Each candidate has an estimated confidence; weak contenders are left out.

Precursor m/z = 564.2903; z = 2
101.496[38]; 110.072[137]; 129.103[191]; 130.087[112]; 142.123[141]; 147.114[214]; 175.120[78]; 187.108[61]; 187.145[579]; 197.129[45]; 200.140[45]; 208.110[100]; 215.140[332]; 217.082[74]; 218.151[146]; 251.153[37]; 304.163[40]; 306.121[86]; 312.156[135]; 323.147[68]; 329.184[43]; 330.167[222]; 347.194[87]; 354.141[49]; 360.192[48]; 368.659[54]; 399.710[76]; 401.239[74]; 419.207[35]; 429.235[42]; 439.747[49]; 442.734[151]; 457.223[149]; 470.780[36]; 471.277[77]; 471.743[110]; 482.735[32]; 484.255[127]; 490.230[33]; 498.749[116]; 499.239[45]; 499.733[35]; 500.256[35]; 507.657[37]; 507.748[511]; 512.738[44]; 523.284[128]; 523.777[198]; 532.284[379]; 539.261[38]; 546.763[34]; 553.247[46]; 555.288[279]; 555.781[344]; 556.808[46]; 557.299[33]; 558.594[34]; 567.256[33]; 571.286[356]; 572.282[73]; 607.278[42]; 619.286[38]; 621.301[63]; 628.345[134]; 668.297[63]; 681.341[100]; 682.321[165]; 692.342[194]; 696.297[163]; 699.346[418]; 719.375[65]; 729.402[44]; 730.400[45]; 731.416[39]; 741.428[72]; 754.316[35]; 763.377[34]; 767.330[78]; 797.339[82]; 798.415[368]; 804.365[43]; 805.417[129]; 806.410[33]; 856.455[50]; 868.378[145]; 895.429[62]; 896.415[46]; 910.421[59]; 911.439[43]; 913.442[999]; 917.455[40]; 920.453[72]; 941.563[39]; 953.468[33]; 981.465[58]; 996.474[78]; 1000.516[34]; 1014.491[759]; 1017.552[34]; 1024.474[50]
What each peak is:
imm(H): 110.072
y1-H2O: 129.103
y1-NH3: 130.087
y1: 147.114
a2: 187.145
b2-H2O: 197.129
y2-H2O: 200.140
b2: 215.140
int TD: 217.082
y2: 218.151
b3-H2O: 312.156
y3-H2O: 329.184
b3: 330.167
y3: 347.194
int SHE: 354.141
y7++: 399.710
a4: 401.239
b4: 429.235
y8++: 457.223
y4: 484.255
y9-H2O++: 498.749
y9-NH3++: 499.239
y9++: 507.748
precursor-H2O++: 555.288
precursor-NH3++: 555.781
b5: 557.299
y5: 571.286
y6-H2O: 681.341
y6-NH3: 682.321
y6: 699.346
b7-H2O: 763.377
y7: 798.415
y8-H2O: 895.429
y8-NH3: 896.415
b8: 910.421
y8: 913.442
a9: 953.468
b9: 981.465
y9-H2O: 996.474
y9: 1014.491
Likeliest peptide: ITDVQSHEAK (very strong)
Modified residues: none | Calculated mass: 1126.5619 Da | Precursor mass error: +3.7 ppm | Explained intensity: 64% | Bond coverage: 9 of 9 | Taxon: Acididesulfobacillus acetoxydans | Measured neutral mass: 1126.566 Da | Specificity: one end was not made by the enzyme

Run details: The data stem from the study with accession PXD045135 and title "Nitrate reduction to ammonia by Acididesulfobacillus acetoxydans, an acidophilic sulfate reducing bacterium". Species of origin: Acididesulfobacillus acetoxydans. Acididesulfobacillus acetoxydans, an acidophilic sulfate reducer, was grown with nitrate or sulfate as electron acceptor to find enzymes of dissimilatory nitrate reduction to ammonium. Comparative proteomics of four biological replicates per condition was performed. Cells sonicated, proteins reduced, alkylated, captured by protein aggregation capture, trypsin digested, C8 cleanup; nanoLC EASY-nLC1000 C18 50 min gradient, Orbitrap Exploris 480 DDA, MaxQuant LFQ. Sample details: strain: DSM 29876; material: cells; medium: anoxic basal medium with glycerol and yeast extract; time: mid-exponential phase; treatment: sulfate as electron acceptor (20 mM sulfate). Digestion of the proteins employed trypsin. Acquisition details: instrument Orbitrap Exploris 480, fragmentation HCD.